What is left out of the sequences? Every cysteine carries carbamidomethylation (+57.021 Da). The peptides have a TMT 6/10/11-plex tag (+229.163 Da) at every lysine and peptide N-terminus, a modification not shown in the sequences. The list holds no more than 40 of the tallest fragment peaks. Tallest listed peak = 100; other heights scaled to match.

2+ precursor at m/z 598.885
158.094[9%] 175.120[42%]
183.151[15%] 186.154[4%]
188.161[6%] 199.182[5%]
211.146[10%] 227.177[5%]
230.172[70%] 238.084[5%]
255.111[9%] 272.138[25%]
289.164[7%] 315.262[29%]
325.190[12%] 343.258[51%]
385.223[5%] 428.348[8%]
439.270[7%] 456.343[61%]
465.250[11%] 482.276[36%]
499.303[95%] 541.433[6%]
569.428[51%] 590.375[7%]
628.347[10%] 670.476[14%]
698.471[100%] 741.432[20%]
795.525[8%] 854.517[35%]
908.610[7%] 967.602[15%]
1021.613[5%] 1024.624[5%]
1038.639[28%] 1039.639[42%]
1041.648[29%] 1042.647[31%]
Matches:
1. LLLEPLNR (confidence 0.99)
Elemental formula: C52[13C]4H98N13[15N]O14
Intensity explained: 79%
Backbone bonds with an ion: 7 of 7
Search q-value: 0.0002
Species: Desulfitobacterium hafniense
Stretches of unproven order: none
Fragment ions: 158.094 -> y1-NH3; 175.120 -> y1; 183.151 -> internal PL-CO; 199.182 -> internal LL-CO; 211.146 -> internal PL; 227.177 -> internal LL; 230.172 -> cleaved tag; 272.138 -> y2-NH3; 289.164 -> y2; 315.262 -> a1; 325.190 -> internal PLN; 343.258 -> b1; 385.223 -> y3-NH3; 428.348 -> a2; 456.343 -> b2; 482.276 -> y4-NH3; 499.303 -> y4; 541.433 -> a3; 569.428 -> b3; 590.375 -> p-NH3++; 628.347 -> y5; 670.476 -> a4; 698.471 -> b4; 741.432 -> y6; 795.525 -> b5; 854.517 -> y7; 908.610 -> b6

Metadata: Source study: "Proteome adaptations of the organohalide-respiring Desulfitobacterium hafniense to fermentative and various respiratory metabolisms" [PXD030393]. Material from Desulfitobacterium hafniense DCB-2 was analysed. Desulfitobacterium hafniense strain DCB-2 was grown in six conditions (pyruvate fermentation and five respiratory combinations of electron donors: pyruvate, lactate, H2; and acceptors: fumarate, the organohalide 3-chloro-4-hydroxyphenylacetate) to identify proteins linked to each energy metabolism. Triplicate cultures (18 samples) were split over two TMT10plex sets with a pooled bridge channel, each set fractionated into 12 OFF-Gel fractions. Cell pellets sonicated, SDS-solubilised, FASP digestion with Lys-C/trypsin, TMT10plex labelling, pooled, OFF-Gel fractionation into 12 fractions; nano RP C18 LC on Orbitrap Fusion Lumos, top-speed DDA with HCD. Sample details: strain: DCB-2; material: cells; extract: OFF-Gel peptide fraction; fraction: 07. Digested with trypsin. Instrument: Orbitrap Fusion Lumos, HCD.